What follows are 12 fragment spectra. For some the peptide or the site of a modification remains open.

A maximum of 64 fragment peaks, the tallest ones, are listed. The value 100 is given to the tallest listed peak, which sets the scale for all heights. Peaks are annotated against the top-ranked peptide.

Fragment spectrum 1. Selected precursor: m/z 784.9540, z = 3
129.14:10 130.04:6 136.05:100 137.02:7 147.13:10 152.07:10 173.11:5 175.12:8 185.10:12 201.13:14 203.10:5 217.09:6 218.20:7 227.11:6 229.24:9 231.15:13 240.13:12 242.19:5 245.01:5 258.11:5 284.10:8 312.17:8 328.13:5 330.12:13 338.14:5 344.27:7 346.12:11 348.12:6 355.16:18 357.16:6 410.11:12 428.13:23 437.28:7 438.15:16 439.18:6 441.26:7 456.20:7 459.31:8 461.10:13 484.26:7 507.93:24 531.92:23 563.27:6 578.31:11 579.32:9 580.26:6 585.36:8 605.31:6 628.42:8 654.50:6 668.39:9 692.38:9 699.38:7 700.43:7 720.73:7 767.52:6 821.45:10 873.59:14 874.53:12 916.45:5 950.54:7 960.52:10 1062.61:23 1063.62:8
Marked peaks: nothing assigned
Assignment: none found

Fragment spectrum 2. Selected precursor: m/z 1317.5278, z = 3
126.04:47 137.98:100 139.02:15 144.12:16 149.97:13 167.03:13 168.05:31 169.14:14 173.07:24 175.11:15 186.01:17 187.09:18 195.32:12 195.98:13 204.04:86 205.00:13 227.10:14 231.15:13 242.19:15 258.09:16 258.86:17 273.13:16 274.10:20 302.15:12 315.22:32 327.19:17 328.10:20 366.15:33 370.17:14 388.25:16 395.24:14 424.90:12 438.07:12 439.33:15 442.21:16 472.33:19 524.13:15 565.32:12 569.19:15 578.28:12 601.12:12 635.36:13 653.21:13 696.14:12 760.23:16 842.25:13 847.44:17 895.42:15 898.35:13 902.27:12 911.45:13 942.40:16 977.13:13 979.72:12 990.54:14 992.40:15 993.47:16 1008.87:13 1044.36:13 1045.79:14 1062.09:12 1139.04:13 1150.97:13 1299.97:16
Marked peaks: nothing assigned
Assignment: no confident match

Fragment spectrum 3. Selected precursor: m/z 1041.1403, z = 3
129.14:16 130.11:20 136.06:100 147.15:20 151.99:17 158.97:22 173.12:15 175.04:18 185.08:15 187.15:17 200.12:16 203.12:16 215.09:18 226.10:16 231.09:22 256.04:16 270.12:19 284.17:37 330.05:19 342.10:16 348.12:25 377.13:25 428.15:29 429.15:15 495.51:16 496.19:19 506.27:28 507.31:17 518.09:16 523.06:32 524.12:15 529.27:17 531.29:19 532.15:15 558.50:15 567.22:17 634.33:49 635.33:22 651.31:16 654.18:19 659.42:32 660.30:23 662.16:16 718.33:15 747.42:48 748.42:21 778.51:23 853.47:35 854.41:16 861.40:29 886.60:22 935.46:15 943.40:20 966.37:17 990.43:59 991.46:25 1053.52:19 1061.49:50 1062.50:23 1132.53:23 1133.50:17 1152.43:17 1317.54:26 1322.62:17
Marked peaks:
y1 +K: 147.15
y2 +H: 284.17
y8: 853.47
b3 +[Ammonia-loss]-QQH: 377.13
b4 +E: 506.27
b5 +Q: 634.33
b6 +L: 747.42
b7 +N: 861.40
b8 +E: 990.43
b9 +A: 1061.49
b9^2: 531.29
b10 +A: 1132.53
b12 +QG: 1317.54
b12^2: 659.42
y1-H2O: 129.14
y1-NH3: 130.11
y10-H3PO4: 1053.52
y13-H3PO4: 1322.62
b5 iso1: 635.33
b6 iso1: 748.42
y8 iso1: 854.41
b8 iso1: 991.46
b9 iso1: 1062.50
Assignment: [Ammonia-loss]-QQHEQLNEAAQGILTGPGDMS[Phospho]PSASQVHK (probable, 90%)
PTMs: ammonia loss on the N-terminus and phosphorylation on S21
Precursor error: +0.6 ppm
Species: Mus musculus

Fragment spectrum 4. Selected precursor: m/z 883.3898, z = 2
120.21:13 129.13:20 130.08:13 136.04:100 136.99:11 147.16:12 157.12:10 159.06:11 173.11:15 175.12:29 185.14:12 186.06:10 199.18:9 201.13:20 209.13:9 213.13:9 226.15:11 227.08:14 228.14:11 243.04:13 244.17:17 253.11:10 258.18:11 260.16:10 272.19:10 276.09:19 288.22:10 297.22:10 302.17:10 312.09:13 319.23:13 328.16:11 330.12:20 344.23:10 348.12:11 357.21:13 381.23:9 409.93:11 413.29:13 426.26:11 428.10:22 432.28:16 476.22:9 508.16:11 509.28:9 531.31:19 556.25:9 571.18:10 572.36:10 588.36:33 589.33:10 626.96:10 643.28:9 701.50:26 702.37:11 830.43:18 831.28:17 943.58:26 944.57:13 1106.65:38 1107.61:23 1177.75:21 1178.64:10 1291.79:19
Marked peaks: nothing assigned
Assignment: no reliable match

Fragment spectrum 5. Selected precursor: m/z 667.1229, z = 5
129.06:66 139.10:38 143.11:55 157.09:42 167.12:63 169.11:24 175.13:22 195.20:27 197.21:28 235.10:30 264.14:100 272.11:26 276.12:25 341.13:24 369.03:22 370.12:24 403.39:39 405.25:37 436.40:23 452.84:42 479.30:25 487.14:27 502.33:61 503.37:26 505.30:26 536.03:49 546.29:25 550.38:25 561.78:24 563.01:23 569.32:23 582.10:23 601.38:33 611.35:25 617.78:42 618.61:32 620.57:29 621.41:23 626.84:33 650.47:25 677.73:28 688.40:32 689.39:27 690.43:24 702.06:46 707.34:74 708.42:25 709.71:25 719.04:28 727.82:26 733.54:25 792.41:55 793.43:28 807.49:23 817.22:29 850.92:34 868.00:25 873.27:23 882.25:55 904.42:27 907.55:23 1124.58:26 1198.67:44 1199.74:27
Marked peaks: nothing assigned
Assignment: unassigned

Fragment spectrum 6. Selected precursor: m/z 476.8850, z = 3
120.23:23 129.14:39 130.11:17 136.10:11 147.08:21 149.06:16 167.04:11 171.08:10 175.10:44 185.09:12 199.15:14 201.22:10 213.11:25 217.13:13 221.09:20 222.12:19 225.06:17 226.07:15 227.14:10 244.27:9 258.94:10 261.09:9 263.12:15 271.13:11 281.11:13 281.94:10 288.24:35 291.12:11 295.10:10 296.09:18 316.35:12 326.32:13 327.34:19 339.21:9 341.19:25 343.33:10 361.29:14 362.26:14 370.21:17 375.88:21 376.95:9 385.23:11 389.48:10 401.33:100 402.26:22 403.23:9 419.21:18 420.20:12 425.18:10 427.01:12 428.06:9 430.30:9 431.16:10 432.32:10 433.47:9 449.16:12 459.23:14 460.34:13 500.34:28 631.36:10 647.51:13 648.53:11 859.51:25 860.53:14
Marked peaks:
y1 +R: 175.10
y2 +L: 288.24
y3 +I: 401.33
y4 +V: 500.34
y5 +M[Oxidation]: 647.51
y3 iso1: 402.26
Assignment: KY[Phospho]ES[Phospho]LM[Oxidation]VILR isolated at M+1 (probable, 85%)
PTMs: phosphorylation on Y2, phosphorylation on S4 and oxidation on M6

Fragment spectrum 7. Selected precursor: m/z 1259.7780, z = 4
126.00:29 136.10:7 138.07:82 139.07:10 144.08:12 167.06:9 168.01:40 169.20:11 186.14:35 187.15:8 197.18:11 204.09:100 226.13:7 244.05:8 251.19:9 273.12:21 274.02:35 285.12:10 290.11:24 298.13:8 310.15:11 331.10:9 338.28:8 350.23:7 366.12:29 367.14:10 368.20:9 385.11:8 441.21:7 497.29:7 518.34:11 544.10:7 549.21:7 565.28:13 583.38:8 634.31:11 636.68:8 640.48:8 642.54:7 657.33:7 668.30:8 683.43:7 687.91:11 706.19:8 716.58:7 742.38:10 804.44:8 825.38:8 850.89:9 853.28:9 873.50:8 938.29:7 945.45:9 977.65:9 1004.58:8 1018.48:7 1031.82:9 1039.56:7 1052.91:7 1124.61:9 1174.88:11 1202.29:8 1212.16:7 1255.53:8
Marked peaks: nothing assigned
Assignment: unknown

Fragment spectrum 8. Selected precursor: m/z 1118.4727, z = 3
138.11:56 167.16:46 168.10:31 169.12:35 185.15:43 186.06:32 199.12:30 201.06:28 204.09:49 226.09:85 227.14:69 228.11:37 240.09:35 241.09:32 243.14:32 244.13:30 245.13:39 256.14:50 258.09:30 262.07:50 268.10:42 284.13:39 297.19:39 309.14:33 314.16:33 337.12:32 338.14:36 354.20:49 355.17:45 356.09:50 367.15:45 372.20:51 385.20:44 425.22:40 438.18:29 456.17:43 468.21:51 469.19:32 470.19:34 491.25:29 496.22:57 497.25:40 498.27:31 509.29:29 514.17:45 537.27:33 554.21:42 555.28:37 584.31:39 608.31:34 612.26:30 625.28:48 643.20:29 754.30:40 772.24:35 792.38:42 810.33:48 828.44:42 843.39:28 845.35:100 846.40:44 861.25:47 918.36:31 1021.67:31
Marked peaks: nothing assigned
Assignment: unassigned

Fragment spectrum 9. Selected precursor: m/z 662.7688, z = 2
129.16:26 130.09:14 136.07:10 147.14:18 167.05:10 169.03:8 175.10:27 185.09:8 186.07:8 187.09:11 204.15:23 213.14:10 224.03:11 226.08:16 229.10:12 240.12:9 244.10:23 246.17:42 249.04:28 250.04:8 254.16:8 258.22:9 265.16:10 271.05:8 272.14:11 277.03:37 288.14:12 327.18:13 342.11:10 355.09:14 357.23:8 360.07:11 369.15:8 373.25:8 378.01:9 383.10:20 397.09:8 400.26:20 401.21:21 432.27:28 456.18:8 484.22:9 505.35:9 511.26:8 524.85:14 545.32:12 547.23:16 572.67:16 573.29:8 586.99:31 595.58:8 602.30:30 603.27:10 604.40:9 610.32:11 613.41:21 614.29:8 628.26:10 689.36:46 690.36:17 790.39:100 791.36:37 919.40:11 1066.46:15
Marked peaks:
y1 +R: 175.10
y2 +A: 246.17
y5^2 +EFM: 327.18
y6 +H: 790.39
y7 +E: 919.40
y8 +M[Oxidation]: 1066.46
y2-NH3: 229.10
a3: 378.01
y6 iso1: 791.36
Assignment: EEM[Oxidation]EHEFMAR (confident, 99%)
PTMs: oxidation on M3
Precursor error: +0.5 ppm

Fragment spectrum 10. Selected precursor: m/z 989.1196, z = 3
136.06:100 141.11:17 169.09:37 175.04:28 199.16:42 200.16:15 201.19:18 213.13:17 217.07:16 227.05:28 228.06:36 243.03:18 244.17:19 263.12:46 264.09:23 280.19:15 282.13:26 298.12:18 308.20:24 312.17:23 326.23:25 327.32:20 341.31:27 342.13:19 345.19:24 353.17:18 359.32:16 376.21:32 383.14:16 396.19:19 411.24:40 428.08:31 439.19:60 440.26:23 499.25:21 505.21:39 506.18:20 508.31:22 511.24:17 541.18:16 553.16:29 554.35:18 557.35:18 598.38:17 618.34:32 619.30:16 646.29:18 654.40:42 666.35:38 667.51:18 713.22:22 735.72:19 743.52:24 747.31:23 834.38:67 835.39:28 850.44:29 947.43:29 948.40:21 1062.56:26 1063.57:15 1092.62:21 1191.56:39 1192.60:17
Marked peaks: nothing assigned
Assignment: no reliable match

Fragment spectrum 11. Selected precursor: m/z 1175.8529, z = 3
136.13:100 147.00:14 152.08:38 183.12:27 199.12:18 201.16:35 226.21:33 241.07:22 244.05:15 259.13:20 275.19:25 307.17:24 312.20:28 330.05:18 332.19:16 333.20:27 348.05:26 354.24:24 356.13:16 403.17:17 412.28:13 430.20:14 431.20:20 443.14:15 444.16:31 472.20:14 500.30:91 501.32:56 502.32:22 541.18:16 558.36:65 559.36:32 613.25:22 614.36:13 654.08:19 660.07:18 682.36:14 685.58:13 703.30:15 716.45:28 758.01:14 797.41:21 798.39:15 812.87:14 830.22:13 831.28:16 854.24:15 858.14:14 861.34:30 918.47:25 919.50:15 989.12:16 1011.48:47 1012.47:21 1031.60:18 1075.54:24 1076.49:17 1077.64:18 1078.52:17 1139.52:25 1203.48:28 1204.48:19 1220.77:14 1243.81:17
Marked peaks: nothing assigned
Assignment: no reliable match

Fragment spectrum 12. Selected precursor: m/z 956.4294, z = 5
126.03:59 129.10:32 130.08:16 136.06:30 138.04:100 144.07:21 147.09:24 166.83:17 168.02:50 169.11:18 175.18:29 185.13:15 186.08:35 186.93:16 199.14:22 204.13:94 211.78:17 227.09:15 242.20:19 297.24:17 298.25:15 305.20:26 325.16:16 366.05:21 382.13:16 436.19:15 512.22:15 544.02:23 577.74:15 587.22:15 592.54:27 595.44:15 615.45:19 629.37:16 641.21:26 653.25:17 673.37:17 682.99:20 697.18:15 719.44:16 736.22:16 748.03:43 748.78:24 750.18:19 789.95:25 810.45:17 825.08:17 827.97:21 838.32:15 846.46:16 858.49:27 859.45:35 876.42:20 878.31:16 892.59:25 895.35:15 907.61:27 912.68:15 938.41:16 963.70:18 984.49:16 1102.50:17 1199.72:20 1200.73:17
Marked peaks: nothing assigned
Assignment: no peptide assigned

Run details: Sample: Mus musculus. For these measurements the instrument was Orbitrap Fusion Lumos. Fragment masses are of low resolution, good to about 0.5 m/z.